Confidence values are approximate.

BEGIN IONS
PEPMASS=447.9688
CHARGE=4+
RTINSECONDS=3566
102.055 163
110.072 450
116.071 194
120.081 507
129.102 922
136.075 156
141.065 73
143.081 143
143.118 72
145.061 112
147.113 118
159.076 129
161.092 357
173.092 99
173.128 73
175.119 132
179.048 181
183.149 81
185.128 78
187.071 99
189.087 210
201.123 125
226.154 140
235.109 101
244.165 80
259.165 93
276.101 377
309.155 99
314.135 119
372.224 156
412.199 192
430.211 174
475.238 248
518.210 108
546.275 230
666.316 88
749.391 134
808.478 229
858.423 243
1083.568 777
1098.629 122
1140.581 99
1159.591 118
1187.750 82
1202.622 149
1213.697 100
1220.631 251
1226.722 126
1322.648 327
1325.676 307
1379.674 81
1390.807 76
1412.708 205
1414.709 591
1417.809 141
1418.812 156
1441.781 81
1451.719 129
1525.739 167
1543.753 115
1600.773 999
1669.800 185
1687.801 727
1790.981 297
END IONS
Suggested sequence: TSGEGHHPKSKRPNPC(+57.02)
Confidence: 0.99
Other candidates: none
Calculated mass: 1787.8485 Da
Mass error: -1.4 ppm
Share of listed intensity explained: 48%
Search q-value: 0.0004
Species: Mus musculus
Precursor neutral mass: 1787.846 Da
Order not fixed by the main ion series: G5-H6, P8-K9, S10-N14
Annotation: 102.055 (immonium E), 110.072 (immonium H), 145.061 (int(SG)), 159.076 (int(GE-CO)), 161.092 (a2), 179.048 (y1), 187.071 (int(GE)), 189.087 (b2), 226.154 (int(PK)), 276.101 (y2), 309.155 (int(PNP)), 858.423 (y7), 1083.568 (y9), 1202.622 (y10-H2O), 1220.631 (y10), 1414.709 (y12), 1525.739 (y13-H2O), 1543.753 (y13), 1600.773 (y14), 1669.800 (y15-H2O), 1687.801 (y15)

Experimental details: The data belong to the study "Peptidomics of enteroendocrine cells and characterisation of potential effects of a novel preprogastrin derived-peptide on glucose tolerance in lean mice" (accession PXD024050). The sample comes from Mus musculus. A protease was not used on the sample before the peptides were measured. Analysis was carried out on Q Exactive.